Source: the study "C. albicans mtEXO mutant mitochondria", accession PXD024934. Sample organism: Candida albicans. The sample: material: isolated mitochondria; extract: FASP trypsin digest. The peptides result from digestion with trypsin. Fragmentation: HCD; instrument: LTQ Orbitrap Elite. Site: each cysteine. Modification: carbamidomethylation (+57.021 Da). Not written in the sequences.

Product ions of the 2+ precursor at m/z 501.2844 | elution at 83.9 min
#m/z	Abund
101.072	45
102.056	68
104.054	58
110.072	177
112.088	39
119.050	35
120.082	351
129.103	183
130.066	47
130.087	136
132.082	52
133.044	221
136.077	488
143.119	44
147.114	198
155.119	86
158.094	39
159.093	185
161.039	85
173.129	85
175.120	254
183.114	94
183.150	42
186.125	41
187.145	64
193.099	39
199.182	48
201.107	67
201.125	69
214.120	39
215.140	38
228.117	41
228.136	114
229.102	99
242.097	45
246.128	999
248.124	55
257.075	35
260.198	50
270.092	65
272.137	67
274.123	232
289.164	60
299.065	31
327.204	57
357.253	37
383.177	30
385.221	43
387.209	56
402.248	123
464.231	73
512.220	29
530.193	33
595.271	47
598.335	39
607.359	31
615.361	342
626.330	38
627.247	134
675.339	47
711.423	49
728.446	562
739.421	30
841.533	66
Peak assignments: 175.120: y1+, 289.164: y2+, 402.248: y3+, 615.361: y5+, 728.446: y6+, 841.533: y7+, 274.123: b2+, 387.209: b3+, 158.094: y1-NH3+, 272.137: y2-NH3+, 385.221: y3-NH3+, 598.335: y5-NH3+, 711.423: y6-NH3+, 133.044: a1+, 246.128: a2+, 186.125: internal NV-CO, 214.120: internal NV, 228.136: internal LN, 327.204: internal LNV, 112.088: imm(R-NH3)
Assignment: CLLNVLNR [confident, 99%]
Elemental formula: C42H76N14O12S
Calculated mass: 1000.5488 Da
Precursor error: +5.4 ppm
Bond coverage: 6 of 7
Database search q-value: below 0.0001
Protein: V-type proton ATPase subunit H (VMA13, A0A1D8PSX0)
Order not fixed by the main ion series: N4-V5